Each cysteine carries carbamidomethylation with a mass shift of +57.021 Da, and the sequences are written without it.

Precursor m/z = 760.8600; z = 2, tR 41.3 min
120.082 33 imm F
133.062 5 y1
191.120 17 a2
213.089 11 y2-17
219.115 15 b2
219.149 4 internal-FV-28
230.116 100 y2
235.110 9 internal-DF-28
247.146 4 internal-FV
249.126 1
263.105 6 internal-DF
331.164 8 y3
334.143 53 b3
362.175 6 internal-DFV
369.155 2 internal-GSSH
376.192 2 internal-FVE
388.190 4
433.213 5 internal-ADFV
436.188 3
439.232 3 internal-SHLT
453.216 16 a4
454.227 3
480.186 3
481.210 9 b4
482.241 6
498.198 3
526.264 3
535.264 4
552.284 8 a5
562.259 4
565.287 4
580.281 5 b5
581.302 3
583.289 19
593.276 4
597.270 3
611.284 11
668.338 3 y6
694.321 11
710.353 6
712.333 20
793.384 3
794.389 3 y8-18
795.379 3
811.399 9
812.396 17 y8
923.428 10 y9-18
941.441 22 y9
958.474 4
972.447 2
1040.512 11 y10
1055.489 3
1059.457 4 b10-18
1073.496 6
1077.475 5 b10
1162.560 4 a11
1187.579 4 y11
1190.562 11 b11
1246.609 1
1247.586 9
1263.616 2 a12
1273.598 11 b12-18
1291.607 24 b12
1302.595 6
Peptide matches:
- FADFVEGSSHLTPN [almost certain, 99%]
Mods: none
Calculated monoisotopic mass: 1519.6943 Da
Precursor mass error: +7.3 ppm
Explained intensity: 74%
Neutral mass: 1519.705 Da

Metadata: Origin (species): Homo sapiens. Fragmentation: HCD.